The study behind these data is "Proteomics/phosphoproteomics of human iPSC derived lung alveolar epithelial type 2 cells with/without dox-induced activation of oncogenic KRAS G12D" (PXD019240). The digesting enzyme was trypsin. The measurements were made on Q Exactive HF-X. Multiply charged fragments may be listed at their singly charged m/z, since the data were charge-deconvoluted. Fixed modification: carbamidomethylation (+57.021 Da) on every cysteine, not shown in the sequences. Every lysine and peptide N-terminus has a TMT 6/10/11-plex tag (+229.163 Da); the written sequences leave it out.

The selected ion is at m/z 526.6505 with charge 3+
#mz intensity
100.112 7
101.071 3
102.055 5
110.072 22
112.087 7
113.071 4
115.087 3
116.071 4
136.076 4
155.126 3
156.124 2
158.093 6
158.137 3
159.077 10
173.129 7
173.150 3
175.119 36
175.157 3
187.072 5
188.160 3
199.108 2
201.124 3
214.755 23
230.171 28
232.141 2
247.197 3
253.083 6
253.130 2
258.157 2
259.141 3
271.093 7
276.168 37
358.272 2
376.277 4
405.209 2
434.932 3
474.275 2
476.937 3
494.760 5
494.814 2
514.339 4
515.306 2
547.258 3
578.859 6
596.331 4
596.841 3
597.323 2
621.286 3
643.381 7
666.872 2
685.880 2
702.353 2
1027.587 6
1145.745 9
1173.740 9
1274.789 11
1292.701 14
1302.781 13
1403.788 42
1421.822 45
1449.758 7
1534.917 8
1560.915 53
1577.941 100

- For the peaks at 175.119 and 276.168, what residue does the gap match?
  The separation is 101.049, consistent with threonine (T) at residue mass 101.048.

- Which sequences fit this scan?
  - RKTLSEETR [99%]

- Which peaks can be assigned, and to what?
  y1 at 175.12, y2 at 276.17, y3 at 405.21, y5 at 621.29, y8++ at 596.84, b6 at 1173.74, b7 at 1302.78, y1-NH3 at 158.09, y2-H2O at 258.16, y2-NH3 at 259.14, b5-NH3++ at 514.34, b6-NH3++ at 578.86, b7-NH3++ at 643.38, a6 at 1145.75, a7 at 1274.79, prec at 1577.94, E immonium at 102.06, R-NH3 immonium at 112.09, intact tag at 230.17

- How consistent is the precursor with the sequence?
  A theoretical m/z of 526.6507 puts the error at -0.4 ppm.

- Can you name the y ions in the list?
  y1, y2, y3, y5 and y8.

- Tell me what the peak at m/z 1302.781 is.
  m/z 1302.781 is assigned as b7, that is, the first 7 residues (RKTLSEE), charge 1+.

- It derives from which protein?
  ATPase family AAA domain-containing protein 3A (ATAD3A, Q9NVI7), residues 116 to 124 (shared; other genes: 1).